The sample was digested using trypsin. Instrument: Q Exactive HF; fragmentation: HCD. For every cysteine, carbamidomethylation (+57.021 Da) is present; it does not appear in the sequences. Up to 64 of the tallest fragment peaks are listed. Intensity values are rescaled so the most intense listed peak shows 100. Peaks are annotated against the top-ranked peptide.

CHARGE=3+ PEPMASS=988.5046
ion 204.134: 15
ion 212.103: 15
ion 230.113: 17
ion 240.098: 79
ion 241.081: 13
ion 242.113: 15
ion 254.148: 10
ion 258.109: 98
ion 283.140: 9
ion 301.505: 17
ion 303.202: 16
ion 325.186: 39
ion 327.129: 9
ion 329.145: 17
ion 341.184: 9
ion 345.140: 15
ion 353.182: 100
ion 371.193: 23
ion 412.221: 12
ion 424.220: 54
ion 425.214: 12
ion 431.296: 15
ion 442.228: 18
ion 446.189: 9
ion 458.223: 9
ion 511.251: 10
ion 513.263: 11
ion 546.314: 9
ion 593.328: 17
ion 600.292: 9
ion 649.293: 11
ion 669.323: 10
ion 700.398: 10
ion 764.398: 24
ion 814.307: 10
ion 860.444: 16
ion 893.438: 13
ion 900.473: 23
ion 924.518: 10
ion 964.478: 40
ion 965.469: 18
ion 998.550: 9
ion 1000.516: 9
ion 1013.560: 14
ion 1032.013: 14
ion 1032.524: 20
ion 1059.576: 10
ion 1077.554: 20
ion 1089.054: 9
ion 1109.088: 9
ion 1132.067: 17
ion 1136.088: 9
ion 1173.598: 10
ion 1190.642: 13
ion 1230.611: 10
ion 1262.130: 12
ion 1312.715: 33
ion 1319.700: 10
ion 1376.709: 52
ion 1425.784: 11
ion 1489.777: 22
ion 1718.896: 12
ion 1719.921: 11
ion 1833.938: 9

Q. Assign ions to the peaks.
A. 353.182 is b3-H2O; 258.109 is b2; 240.098 is b2-H2O; 424.220 is b4-H2O; 1376.709 is y13; 964.478 is y9; 1312.715 is y13-CH4SO; 764.398 is y7; 371.193 is b3; 900.473 is y9-CH4SO; 1489.777 is y14; 1077.554 is y10; 1032.524 is y20++ M+1; 442.228 is b4; 230.113 is a2; 1132.067 is y22++; 303.202 is y3; 431.296 is y4; 204.134 is y2; 345.140 is internal DTQ; 1013.560 is y10-CH4SO; 1032.013 is y20++; 241.081 is b2-NH3; 1190.642 is y11; 893.438 is y8; 1718.896 is y16; 1425.784 is y14-CH4SO; 511.251 is b5-H2O; 1173.598 is y11-NH3; 700.398 is y7-CH4SO; 1319.700 is y12; 458.223 is internal DTQI; 327.129 is internal DTQ-H2O; 1833.938 is y17

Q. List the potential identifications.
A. EQIASTASISAADTQIGELIAEAM[Oxidation]DKVGK
Estimated probability: 99%
Alternatives: none in contention

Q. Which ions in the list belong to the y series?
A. y2, y3, y4, y7, y8, y9, y10, y11, y12, y13, y14, y16, y17, y20 and y22.

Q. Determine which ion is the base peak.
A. Peak at m/z 353.182, assigned b3-H2O: the first 3 residues (EQI), charge 1+ after loss of water.

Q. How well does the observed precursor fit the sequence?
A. Theoretical m/z 988.5008; mass error +3.9 ppm.

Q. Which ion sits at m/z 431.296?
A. You are looking at y4 at m/z 431.296, which corresponds to the last 4 residues (KVGK), charge 1+.